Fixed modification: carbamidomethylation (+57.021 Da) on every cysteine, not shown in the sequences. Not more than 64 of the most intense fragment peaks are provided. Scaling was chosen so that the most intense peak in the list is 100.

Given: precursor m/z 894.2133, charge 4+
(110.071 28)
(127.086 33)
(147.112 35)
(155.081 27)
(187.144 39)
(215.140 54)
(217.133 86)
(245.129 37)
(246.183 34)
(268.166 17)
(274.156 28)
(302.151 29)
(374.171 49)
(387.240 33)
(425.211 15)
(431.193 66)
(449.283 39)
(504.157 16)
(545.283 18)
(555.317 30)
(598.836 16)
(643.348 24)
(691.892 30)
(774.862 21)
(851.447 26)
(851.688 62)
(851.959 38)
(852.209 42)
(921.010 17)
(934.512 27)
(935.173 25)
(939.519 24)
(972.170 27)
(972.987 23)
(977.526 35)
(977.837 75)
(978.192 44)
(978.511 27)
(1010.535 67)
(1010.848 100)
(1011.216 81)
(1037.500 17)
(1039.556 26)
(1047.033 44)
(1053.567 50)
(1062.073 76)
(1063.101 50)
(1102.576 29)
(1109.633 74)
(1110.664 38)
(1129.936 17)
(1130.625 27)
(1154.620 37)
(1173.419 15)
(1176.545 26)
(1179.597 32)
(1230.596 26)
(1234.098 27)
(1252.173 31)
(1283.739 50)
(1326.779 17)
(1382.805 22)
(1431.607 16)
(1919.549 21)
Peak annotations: 147.112 [y1+ +K], 246.183 [y2+ +V], 449.283 [y8++], 1109.633 [y10+ +PD], 555.317 [y10++], 598.836 [y11++ +S], 691.892 [y13++ +VS], 1062.073 [y21++], 1010.535 [y29+++], 1102.576 [y31+++ +FE], 268.166 [b3+ +IGP], 643.348 [b6+ +FEV], 1053.567 [y21-NH3++], 1037.500 [b20-H2O++], 302.151 [int. GPF], 374.171 [int. PFE], 431.193 [int. GPFE], 110.071 [imm. H]
Peptide call: IGPFEVENALNEHPSVAESAVVSSPDPIRGEVVK picked at isotope +1
Confidence: 85%
Modified residues: none
Intensity explained: 31%
Cleavages seen: 10 of 33
Source protein: Acyl-coenzyme A synthetase ACSM3, mitochondrial (ACSM3, Q53FZ2)
Location: 488-521
Organism: Homo sapiens
Neutral mass: 3572.824 Da (M+1 peak)

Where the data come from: Sample source (organism): Homo sapiens. The enzyme used for digestion was trypsin. Fragmentation technique: HCD.